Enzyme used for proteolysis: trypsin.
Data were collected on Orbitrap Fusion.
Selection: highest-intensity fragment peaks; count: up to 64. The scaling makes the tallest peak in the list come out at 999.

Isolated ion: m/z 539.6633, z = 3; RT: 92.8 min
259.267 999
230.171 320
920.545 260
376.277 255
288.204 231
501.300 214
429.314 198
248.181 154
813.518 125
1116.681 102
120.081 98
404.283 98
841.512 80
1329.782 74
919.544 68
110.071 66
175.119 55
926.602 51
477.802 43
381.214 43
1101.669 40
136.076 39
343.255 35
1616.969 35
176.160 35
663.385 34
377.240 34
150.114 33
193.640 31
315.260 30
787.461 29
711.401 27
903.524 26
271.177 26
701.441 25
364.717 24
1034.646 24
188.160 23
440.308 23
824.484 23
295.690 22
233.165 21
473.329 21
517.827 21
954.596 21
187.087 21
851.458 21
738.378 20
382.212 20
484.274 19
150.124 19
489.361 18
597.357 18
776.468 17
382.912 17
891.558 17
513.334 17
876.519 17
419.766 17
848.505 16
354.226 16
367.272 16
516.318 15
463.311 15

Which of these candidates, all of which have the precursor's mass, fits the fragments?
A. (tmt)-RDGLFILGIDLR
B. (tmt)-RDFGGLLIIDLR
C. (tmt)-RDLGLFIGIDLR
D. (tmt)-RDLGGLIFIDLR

Answer D: (tmt)-RDLGGLIFIDLR.

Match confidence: 99%
Explained peaks: y1 at 175.12, y2 at 288.20, y4 at 516.32, y5 at 663.39, y6 at 776.47, y10 at 1116.68, b1++ at 193.64, b2 at 501.30, b5++ at 364.72, b6 at 841.51, b7 at 954.60, b7++ at 477.80, b8 at 1101.67, b10 at 1329.78, y2-NH3 at 271.18, b2-NH3 at 484.27, b3-NH3 at 597.36, b5-NH3 at 711.40, b6-NH3 at 824.48, a6 at 813.52, a7 at 926.60, prec at 1616.97, immonium F at 120.08, intact tag at 230.17